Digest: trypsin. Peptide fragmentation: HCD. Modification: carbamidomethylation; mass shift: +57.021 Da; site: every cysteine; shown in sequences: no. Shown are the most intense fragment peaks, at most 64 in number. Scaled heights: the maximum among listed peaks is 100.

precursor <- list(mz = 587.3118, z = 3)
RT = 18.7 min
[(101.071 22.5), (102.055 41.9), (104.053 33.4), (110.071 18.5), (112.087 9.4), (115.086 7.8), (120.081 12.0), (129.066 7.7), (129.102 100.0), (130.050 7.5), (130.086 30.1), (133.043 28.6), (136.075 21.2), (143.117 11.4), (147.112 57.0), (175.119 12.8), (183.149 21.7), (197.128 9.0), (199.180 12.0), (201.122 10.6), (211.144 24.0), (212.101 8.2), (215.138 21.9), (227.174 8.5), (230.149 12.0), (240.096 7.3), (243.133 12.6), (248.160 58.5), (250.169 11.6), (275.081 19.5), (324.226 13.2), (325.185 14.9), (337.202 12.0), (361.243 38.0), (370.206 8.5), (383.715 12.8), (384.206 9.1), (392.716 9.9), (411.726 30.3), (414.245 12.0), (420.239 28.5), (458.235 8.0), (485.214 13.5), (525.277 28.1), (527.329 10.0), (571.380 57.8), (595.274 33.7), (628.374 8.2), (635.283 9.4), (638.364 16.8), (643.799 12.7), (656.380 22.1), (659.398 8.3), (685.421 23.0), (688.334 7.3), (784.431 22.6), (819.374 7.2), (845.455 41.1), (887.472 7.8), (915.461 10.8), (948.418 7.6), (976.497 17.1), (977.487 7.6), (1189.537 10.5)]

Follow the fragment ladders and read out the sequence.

A precursor at m/z 587.3118 with charge 3+ means a neutral mass of 1758.914 Da.

y-ion series, C-terminus onward, starting at 19.018 (water plus a proton):
y1 147.112: +128.094 = K
y2 248.160: +101.048 = T
y3 361.243: +113.083 = L/I
y5 571.380: +210.137 = perhaps L/I + P (order unknown)
y6 685.421: +114.041 = N
y7 845.455: +160.034 = C(+57.02)
y8 976.497: +131.042 = M
What is left from the last y ion to MH+: 783.42 = an open gap

b series (read from the N-terminus; start 1.007, a proton):
b(n) 414.245: +413.238 = an open gap
b(n) 527.329: +113.084 = L/I
b(n) 656.380: +129.051 = E
b(n) 784.431: +128.051 = Q
b(n) 915.461: +131.030 = M
b(n) 1189.537: +274.076 = perhaps C(+57.02) + N (order unknown)

These steps get as far as <413.238>LEQMCN<210.137>LTK, leaving the gaps open. Read L as L or I.

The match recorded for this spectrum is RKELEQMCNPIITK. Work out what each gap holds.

- RKE: calculated 413.239, observed 413.238
- PI: calculated 210.137, observed 210.137
The peptide's calculated mass is 1758.912 Da.

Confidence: 99%
Annotated peaks:
129.10 y1-18
248.16 y2
571.38 y5
147.11 y1
102.06 Imm-E
845.46 y7
361.24 y3
595.27 b9^2+
104.05 Imm-M
130.09 y1-17
133.04 Imm-C(cam)
211.14 internal-PI
685.42 y6
784.43 b6
101.07 Imm-Q
656.38 b5
215.14 internal-IT
183.15 internal-PI-28
275.08 internal-CN
976.50 y8
638.36 b5-18
325.19 internal-NPI
485.21 internal-CNPI
324.23 internal-PII
383.72 b6-18^2+
643.80 b10^2+
243.13 internal-EL
414.25 b3
199.18 internal-II-28
230.15 y2-18
915.46 b7
1189.54 b9
527.33 b4
392.72 b6^2+
635.28 b10-17^2+
112.09 Imm-R-17
384.21 b6-17^2+
197.13 internal-IT-18
227.17 internal-II
212.10 internal-NP
628.37 a5
458.24 b7^2+
887.47 a7